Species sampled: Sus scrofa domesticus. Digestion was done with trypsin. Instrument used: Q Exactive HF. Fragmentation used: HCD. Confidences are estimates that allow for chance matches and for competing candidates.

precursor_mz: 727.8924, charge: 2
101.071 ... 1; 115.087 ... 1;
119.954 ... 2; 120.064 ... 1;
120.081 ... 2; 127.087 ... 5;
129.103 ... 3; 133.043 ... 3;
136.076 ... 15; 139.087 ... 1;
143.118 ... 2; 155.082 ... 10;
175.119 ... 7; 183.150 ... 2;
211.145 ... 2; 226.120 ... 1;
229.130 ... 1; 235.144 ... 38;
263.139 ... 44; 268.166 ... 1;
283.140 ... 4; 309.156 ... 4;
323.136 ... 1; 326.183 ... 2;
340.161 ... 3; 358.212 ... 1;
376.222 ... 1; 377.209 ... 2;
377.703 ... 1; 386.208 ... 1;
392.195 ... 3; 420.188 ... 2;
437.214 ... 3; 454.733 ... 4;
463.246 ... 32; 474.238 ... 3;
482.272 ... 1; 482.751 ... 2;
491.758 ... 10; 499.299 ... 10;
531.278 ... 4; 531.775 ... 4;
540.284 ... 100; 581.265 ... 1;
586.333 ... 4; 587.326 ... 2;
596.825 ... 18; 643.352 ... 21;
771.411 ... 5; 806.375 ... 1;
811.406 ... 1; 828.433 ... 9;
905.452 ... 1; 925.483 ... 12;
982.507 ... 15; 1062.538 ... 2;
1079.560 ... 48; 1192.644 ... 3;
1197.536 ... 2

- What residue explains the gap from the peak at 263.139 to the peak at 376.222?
  The observed gap, 113.083, agrees with the residue mass of leucine or isoleucine (L/I), 113.084.

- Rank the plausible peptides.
  YVLPGPGQGSPQVR
Certainty: confident

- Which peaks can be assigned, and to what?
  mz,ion
540.284,y11²⁺
1079.560,y11
263.139,b2
235.144,a2
463.246,y9²⁺
643.352,y6
596.825,y12²⁺
982.507,y10
136.076,imm(Y)
925.483,y9
155.082,int(PG)
499.299,y4
491.758,y10²⁺
828.433,y8
175.119,y1
771.411,y7
127.087,int(PG-CO)
283.140,int(PGQ)
309.156,int(PGPG)
454.733,y9-NH3²⁺
531.775,y11-NH3²⁺
586.333,y5
531.278,y11-H2O²⁺
1192.644,y12
340.161,int(GPGQ)
437.214,int(PGPGQ)
1062.538,y11-NH3
183.150,int(LP-CO)
482.751,y10-H2O²⁺
211.145,int(LP)
376.222,b3
358.212,b3-H2O
811.406,y8-NH3
101.071,imm(Q)
268.166,int(LPG)
482.272,y4-NH3
226.120,int(PQ)
386.208,y7²⁺

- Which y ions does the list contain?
  y1, y4, y5, y6, y7, y8, y9, y10, y11 and y12.